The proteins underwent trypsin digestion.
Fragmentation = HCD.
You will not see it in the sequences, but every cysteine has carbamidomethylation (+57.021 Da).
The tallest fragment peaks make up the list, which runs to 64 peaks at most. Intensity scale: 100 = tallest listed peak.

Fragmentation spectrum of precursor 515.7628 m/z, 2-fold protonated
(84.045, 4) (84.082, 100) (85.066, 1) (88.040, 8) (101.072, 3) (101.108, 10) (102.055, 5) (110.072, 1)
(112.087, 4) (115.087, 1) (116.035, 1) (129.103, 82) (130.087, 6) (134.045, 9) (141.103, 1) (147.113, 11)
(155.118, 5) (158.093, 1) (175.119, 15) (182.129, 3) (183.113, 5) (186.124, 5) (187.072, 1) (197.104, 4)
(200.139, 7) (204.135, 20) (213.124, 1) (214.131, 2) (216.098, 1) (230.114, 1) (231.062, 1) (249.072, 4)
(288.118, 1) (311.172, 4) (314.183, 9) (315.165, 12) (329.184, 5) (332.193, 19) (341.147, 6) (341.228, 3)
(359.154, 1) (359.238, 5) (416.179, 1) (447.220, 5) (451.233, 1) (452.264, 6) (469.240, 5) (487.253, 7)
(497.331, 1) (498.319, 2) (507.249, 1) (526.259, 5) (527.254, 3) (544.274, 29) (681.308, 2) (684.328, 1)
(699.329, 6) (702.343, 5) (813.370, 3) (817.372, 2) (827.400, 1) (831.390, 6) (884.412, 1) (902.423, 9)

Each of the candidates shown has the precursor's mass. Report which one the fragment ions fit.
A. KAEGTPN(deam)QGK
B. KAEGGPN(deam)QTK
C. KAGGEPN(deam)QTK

A, peptide KAEGTPN(deam)QGK. Per candidate, the matched b and y ions number 13 for A, 7 for B and 6 for C.

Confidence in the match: high, 99%
Peak labels: 147.113 is y1, 204.135 is y2, 332.193 is y3, 447.220 is y4, 544.274 is y5, 702.343 is y7, 831.390 is y8, 902.423 is y9, 200.139 is b2, 329.184 is b3, 487.253 is b5, 699.329 is b7, 884.412 is b9, 129.103 is y1-18, 130.087 is y1-17, 186.124 is y2-18, 314.183 is y3-18, 315.165 is y3-17, 684.328 is y7-18, 813.370 is y8-18, 182.129 is b2-18, 183.113 is b2-17, 311.172 is b3-18, 469.240 is b5-18, 101.108 is a1, 507.249 is parent-17^2, 288.118 is int. EGT, 341.147 is int. PN(deam)Q, 359.154 is int. AEGT, 84.045 is Imm-E-18, 84.082 is Imm-K-17, 101.072 is Imm-Q, 102.055 is Imm-E